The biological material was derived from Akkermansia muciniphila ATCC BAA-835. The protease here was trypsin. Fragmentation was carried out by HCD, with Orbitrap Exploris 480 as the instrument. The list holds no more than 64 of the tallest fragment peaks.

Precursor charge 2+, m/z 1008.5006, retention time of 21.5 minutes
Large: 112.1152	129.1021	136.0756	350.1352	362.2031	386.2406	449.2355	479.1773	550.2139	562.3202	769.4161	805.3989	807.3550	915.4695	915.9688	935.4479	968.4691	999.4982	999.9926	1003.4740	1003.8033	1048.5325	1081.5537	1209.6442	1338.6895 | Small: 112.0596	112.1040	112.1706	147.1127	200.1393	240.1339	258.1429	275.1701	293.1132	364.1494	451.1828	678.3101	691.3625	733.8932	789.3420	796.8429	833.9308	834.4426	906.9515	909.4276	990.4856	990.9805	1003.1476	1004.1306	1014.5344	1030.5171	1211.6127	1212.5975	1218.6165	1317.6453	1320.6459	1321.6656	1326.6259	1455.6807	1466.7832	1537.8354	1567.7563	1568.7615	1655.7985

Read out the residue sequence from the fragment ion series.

The neutral mass of the precursor (m/z 1008.5006, 2+) is 2014.987 Da.

With water plus a proton (19.018) as the starting point, the y ladder from the C-terminus reads:
y1 147.1127: +128.0949 = K
y2 275.1701: +128.0574 = Q
y3 362.2031: +87.0330 = S
y4 449.2355: +87.0324 = S
y5 562.3202: +113.0847 = L/I
y6 691.3625: +129.0423 = E
y7 805.3989: +114.0364 = N
y8 968.4691: +163.0702 = Y
y9 1081.5537: +113.0846 = L/I
y10 1209.6442: +128.0905 = K
y11 1338.6895: +129.0453 = E
y12 1466.7832: +128.0937 = K
y13 1537.8354: +71.0522 = A
From the last y ion to the intact peptide (MH+): 478.16 = a gap that this step does not resolve

Reading the b ions from the N-terminus, with a proton (1.007) as the start:
b ion 350.1352: +349.1279 = a gap consistent with W + Y
b ion 479.1773: +129.0421 = E
b ion 550.2139: +71.0366 = A
b ion 678.3101: +128.0962 = K
b ion 807.3550: +129.0449 = E
b ion 935.4479: +128.0929 = K
b ion 1048.5325: +113.0846 = L/I
b ion 1567.7563: +519.2238 = a gap that this step does not resolve

Putting the steps together: <349.1279>EAKEKLYNELSSQK. This is not a full sequence. L = Leu or Ile.

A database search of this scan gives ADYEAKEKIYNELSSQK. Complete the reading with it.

- ADY: calculated 349.127, observed 349.1279
Whole peptide: calculated 2014.985 Da, measured 2014.987.

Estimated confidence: very strong, 99%
Annotation:
129.1021 → y1-H2O
136.0756 → Y immonium
147.1127 → y1
200.1393 → internal AK
258.1429 → y2-NH3
275.1701 → y2
293.1132 → internal YE
350.1352 → b3
362.2031 → y3
364.1494 → internal YEA
386.2406 → internal KEK
449.2355 → y4
451.1828 → a4
479.1773 → b4
550.2139 → b5
562.3202 → y5
678.3101 → b6
691.3625 → y6
733.8932 → y12 2+
769.4161 → y13 2+
789.3420 → b7-H2O
805.3989 → y7
807.3550 → b7
833.9308 → y14 2+
906.9515 → y15-NH3 2+
915.4695 → y15 2+
915.9688 → y15 2+ 13C
935.4479 → b8
968.4691 → y8
999.4982 → prec-H2O 2+
999.9926 → prec-NH3 2+
1030.5171 → b9-H2O
1048.5325 → b9
1081.5537 → y9
1209.6442 → y10
1321.6656 → y11-NH3
1338.6895 → y11
1466.7832 → y12
1537.8354 → y13
1567.7563 → b13
1568.7615 → b13 13C